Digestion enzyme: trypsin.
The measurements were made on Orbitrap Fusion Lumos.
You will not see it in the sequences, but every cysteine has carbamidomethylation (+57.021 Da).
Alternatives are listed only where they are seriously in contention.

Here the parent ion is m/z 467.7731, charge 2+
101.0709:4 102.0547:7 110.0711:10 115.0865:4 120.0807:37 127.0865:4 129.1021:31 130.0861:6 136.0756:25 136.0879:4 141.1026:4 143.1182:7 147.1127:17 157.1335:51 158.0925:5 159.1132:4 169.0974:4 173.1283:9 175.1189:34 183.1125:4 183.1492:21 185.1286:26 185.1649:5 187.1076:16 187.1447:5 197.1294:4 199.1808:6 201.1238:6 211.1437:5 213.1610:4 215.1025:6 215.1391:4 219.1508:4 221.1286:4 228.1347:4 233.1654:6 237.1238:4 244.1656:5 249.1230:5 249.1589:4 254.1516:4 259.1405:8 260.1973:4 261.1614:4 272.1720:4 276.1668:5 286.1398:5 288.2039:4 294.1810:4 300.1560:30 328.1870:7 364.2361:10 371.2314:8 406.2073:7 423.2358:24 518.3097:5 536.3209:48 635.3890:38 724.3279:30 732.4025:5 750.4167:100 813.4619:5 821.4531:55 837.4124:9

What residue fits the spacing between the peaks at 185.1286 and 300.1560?
The residue matching the gap of 115.0274 is asparagine (N) with deamidation, residue mass 115.0269.

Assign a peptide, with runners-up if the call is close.
LAN(deam)VLFTR
ID confidence: 99%

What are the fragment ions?
175.1189 (y1) | 276.1668 (y2) | 423.2358 (y3) | 536.3209 (y4) | 635.3890 (y5) | 750.4167 (y6) | 821.4531 (y7) | 185.1286 (b2) | 300.1560 (b3) | 158.0925 (y1-NH3) | 259.1405 (y2-NH3) | 406.2073 (y3-NH3) | 518.3097 (y4-H2O) | 732.4025 (y6-H2O) | 157.1335 (a2) | 185.1649 (internal VL-CO) | 187.1076 (internal N(deam)V-CO) | 213.1610 (internal VL) | 215.1025 (internal N(deam)V) | 221.1286 (internal FT-CO) | 233.1654 (internal LF-CO) | 249.1230 (internal FT) | 261.1614 (internal LF) | 286.1398 (internal AN(deam)V) | 328.1870 (internal N(deam)VL) | 120.0807 (Imm-F)